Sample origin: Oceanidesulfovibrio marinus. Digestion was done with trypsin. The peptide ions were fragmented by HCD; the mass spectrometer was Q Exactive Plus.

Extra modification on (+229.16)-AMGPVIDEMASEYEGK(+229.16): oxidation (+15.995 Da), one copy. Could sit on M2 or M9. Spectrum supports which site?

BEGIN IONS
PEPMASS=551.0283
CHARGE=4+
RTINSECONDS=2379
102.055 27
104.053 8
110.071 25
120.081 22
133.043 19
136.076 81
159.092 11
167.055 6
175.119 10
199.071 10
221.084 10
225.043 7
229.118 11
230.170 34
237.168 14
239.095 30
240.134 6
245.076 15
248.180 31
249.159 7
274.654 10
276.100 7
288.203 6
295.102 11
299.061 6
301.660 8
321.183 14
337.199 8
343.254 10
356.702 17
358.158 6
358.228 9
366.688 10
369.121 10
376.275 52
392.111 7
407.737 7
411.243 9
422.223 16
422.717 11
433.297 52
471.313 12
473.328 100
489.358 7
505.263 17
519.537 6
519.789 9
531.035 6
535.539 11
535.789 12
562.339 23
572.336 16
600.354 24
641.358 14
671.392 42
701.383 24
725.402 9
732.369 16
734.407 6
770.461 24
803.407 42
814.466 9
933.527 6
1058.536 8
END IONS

When tested against b3 at 505.263, b5 at 701.383 and b6 at 814.466, the placement at M2 holds and the placement at M9 does not. The modification is located at M2, i.e. (+229.16)-AM(+15.99)GPVIDEMASEYEGK(+229.16).

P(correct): 0.99
Annotation:
- immonium E, 102.055
- immonium M, 104.053
- immonium Y, 136.076
- whole tag, 230.170
- internal IDE, 358.158
- y1, 376.275
- y2, 433.297
- b3, 505.263
- y3, 562.339
- b5, 701.383
- y4, 725.402
- b6, 814.466
- b8, 1058.536